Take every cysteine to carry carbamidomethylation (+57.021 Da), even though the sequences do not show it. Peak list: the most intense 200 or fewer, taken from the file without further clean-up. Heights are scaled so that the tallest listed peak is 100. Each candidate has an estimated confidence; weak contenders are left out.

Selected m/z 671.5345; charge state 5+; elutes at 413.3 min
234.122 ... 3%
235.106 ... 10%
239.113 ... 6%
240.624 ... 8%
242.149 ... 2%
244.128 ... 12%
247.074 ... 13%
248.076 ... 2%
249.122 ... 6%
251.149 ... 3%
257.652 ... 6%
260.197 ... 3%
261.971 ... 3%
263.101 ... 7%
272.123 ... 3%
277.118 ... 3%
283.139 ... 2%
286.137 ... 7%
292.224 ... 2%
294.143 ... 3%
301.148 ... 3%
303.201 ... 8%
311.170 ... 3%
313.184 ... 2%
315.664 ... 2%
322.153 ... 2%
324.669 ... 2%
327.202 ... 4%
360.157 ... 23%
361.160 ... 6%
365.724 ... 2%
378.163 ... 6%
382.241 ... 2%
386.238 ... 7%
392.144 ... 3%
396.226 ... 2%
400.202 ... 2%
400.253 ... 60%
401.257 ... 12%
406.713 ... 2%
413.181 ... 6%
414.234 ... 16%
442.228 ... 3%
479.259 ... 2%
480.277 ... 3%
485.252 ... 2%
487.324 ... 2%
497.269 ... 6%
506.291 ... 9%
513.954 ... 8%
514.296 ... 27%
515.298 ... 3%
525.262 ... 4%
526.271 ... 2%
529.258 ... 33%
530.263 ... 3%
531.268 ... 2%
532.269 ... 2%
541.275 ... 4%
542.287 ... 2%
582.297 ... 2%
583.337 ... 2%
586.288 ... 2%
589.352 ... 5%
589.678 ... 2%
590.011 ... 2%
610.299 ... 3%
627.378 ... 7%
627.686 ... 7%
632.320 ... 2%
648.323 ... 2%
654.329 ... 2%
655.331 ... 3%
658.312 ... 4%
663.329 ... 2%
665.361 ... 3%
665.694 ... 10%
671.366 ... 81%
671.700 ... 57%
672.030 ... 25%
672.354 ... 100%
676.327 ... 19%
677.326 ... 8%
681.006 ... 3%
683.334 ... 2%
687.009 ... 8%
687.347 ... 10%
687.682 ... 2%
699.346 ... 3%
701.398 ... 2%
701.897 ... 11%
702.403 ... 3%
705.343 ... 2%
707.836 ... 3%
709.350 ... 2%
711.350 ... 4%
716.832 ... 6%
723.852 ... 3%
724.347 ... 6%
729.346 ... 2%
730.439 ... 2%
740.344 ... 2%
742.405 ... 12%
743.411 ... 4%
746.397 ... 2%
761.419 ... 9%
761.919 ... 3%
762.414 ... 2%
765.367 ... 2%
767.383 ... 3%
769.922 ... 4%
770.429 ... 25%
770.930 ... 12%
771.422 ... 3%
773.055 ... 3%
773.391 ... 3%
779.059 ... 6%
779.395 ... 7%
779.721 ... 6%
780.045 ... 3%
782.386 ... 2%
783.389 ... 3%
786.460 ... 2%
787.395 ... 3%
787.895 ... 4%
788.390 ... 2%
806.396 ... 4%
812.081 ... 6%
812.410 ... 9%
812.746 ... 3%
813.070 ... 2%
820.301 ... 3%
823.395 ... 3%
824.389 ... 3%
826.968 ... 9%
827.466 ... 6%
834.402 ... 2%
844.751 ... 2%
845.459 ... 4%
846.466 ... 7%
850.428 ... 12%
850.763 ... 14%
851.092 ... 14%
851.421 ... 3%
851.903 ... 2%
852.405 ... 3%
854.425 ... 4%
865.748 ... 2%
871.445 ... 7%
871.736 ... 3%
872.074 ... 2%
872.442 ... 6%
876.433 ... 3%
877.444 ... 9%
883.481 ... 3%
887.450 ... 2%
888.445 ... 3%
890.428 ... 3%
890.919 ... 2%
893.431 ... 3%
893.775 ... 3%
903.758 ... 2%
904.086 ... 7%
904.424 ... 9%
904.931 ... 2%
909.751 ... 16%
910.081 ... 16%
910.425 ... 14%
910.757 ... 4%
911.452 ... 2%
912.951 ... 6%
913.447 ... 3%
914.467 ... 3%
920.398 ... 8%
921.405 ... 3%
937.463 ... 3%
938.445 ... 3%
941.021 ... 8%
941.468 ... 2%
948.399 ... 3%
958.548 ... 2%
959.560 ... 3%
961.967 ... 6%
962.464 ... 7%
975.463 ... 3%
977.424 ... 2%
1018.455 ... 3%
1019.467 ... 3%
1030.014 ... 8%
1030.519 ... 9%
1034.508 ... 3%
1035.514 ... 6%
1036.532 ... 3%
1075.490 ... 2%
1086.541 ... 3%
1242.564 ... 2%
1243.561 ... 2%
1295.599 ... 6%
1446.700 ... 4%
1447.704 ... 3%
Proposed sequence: DKGIDFEDVYIHTFVKPEWYEDINPVGK
Confidence: 0.99
Alternative assignments: -
Mods: none
Share of listed intensity explained: 41%
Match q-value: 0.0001
Protein match: Glutathione S-transferase omega (TRIADDRAFT_62357, B3SDJ8)
Residues the ladder does not order: D1-K2, T13-V15, P17-W19, V26-K28
Fragment matches:
| m/z | ion |
|---|---|
| 400.253 | y4 |
| 529.258 | b5 |
| 514.296 | y5 |
| 676.327 | b6 |
| 909.751 | b22^3 |
| 414.234 | b4 |
| 910.081 | b22^3 13C |
| 850.763 | y21^3 13C |
| 851.092 | y21^3 13C2 |
| 742.405 | y7 |
| 850.428 | y21^3 |
| 401.257 | y4 13C |
| 244.128 | b2 |
| 687.347 | y17^3 13C |
| 235.106 | internal DF-CO |
| 1030.519 | y17^2 13C |
| 812.410 | y20^3 13C |
| 687.009 | y17^3 |
| 303.201 | y3 |
| 677.326 | b6 13C |
| 1030.014 | y17^2 |
| 920.398 | b8 |
| 627.378 | y6 |
| 871.445 | y8 |
| 263.101 | internal DF |
| 779.395 | y19^3 13C |
| 386.238 | a4 |
| 286.137 | internal GID |
| 872.442 | y8 13C |
| 497.269 | y5-NH3 |
| 812.081 | y20^3 |
| 249.122 | internal TF |
| 716.832 | b12^2 |
| 1295.599 | b11 |
| 413.181 | internal PEW |
| 239.113 | internal HT |
| 779.059 | y19^3 |
| 257.652 | y5^2 |
| 378.163 | internal DVY |
| 787.895 | y13^2 |
| 541.275 | internal KPEW |
| 658.312 | b6-H2O |
| 854.425 | y8-NH3 |
| 743.411 | y7 13C |
| 301.148 | b3 |
| 515.298 | y5 13C |
| 392.144 | internal DFE |
| 311.170 | internal NPV |
| 1019.467 | b9 |
| 530.263 | b5 13C |
| 893.431 | y22^3 |
| 921.405 | b8 13C |
| 277.118 | internal FE |
| 890.428 | b15^2 |
| 1034.508 | y9 |
| 251.149 | internal IH |
| 851.421 | y21^3 13C3 |
| 707.836 | b12-H2O^2 |
| 1086.541 | y18^2 |
| 723.852 | y12^2 |
| 812.746 | y20^3 13C2 |
| 531.268 | b5 13C2 |
| 788.390 | y13^2 13C |
| 687.682 | y17^3 13C2 |
| 396.226 | b4-H2O |
| 283.139 | b3-H2O |
| 382.241 | y4-H2O |

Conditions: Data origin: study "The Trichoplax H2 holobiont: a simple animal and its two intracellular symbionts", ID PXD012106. Derived from Trichoplax sp. H2. Enzyme: trypsin. The instrument in this experiment was Q Exactive; ions were fragmented by HCD.